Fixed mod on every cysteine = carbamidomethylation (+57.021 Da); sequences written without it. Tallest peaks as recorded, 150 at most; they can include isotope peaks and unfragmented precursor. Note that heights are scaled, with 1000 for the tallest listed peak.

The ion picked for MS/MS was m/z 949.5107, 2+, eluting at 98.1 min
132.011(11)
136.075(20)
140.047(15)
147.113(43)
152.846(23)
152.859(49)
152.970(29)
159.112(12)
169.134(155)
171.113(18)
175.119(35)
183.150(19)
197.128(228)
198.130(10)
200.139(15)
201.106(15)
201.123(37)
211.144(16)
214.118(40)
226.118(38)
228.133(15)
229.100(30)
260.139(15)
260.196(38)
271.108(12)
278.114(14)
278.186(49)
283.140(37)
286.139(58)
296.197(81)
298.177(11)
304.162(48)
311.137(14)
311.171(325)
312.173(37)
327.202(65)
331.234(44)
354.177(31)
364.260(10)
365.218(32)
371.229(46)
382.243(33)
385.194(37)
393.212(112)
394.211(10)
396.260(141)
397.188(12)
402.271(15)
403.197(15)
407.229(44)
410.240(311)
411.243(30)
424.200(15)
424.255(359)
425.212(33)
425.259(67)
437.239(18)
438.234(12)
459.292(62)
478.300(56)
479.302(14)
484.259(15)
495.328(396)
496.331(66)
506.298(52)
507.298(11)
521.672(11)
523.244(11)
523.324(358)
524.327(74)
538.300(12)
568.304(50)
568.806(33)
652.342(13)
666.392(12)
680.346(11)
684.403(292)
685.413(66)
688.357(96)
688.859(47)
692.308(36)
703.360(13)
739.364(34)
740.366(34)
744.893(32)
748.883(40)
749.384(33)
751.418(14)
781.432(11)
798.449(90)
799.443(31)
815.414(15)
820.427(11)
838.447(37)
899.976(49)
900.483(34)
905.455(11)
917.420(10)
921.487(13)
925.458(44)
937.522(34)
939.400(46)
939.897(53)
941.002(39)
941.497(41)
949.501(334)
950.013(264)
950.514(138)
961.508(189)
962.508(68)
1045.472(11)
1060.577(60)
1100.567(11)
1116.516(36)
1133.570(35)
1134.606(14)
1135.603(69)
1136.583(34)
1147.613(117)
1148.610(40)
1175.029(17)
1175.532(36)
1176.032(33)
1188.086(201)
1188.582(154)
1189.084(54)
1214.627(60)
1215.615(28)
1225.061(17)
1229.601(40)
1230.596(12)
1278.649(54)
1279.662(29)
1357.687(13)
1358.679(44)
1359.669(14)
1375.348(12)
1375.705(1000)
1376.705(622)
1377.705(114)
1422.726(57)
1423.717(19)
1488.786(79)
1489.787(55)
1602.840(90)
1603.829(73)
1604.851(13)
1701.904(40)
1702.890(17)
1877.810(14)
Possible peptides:
- VPVNLPMSVYNPQGAAIK	99%
Modified residues: none
Formula: C86H140N22O24S
Error: -3.3 ppm
Backbone bonds with an ion: 16 of 17
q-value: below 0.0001
Protein match: Alpha-mannosidase (NEMVEDRAFT_v1g244860, A7SFA1)
Position in protein: 503-520
Species: Nematostella vectensis
Precursor neutral mass: 1897.007 Da
Identified fragments:
y1: 147.113
y2: 260.196
y3: 331.234
y4: 402.271
y5: 459.292
y7: 684.403
y8: 798.449
y9: 961.508
y10: 1060.577
y11: 1147.613
y12: 1278.649
y13: 1375.705
y13++: 688.357
y14: 1488.786
y14++: 744.893
y15: 1602.840
y16: 1701.904
y17++: 899.976
b2: 197.128
b3: 296.197
b4: 410.240
b5: 523.324
b7: 751.418
b8: 838.447
b9: 937.522
b11: 1214.627
y13-H2O: 1357.687
y13-NH3: 1358.679
b3-H2O: 278.186
b4-NH3: 393.212
b5-NH3: 506.298
a2: 169.134
a4: 382.243
a5: 495.328
parent-NH3++: 941.002
internal-LP-CO: 183.150
internal-NL-CO: 200.139
internal-PM-CO: 201.106
internal-LP: 211.144
internal-VN: 214.118
internal-PQ: 226.118
internal-NL: 228.133
internal-PM: 229.100
internal-YN: 278.114
internal-PQG: 283.140
internal-PVN: 311.171
internal-VNL: 327.202
internal-PQGA: 354.177
internal-PVNL: 424.255
internal-PQGAA: 425.212
internal-PQGAAI: 538.300
internal-PMSVYN: 692.308
immonium Y: 136.075
b2 isotope: 198.130
internal-PVN isotope: 312.173
b4-NH3 isotope: 394.211
b4 isotope: 411.243
internal-PVNL isotope: 425.259
a5 isotope: 496.331
b5-NH3 isotope: 507.298
b5 isotope: 524.327
y7 isotope: 685.413
y13++ isotope: 688.859
y17++ isotope: 900.483
parent-NH3++ isotope: 941.497
y9 isotope: 962.508
y11 isotope: 1148.610
y12 isotope: 1279.662
y13 isotope: 1376.705
y13 2nd isotope: 1377.705
y14 isotope: 1489.787

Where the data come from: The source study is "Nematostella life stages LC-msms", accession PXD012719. Biological source: Nematostella vectensis. The protease here was trypsin. Note that the data were acquired on Q Exactive with HCD fragmentation.